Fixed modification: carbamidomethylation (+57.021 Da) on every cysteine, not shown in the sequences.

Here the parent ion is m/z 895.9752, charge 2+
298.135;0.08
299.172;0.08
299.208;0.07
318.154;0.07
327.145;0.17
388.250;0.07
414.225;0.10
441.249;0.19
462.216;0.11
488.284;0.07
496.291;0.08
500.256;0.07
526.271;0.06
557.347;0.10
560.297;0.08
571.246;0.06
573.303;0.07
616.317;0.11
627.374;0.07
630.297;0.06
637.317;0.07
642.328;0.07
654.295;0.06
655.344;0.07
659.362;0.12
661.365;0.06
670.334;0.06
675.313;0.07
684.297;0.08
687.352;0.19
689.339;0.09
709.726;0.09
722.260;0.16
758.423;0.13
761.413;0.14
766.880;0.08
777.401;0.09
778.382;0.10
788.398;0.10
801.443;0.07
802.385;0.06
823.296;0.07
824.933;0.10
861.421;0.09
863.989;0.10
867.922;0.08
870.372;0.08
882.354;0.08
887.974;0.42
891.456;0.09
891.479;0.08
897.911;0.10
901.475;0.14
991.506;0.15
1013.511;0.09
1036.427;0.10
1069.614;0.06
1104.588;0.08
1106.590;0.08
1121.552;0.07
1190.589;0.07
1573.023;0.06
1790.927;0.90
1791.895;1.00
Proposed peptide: AAALNM(ox)VITETGAGSAVAK
P(correct): 90%
Modifications: oxidation on M6
Chemical formula: C75H131N21O27S
Monoisotopic mass: 1789.9244 Da
Share of listed intensity explained: 29%
Bonds covered: 7 of 18
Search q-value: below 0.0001
Assignments:
ion	m/z
y3-18	299.208
y4	388.250
b5	441.249
b6-17	571.246
b7-17	670.334
b7	687.352
y9	761.413
y17^2+	824.933
b9	901.475
y11	991.506
b10-17	1013.511
y12	1104.588
precursor	1790.927

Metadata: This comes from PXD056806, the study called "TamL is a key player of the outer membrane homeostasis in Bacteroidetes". Species: Flavobacterium johnsoniae. Sample conditions: medium: CYE medium. Proteins were digested with trypsin. Note that the instrument was timsTOF Pro.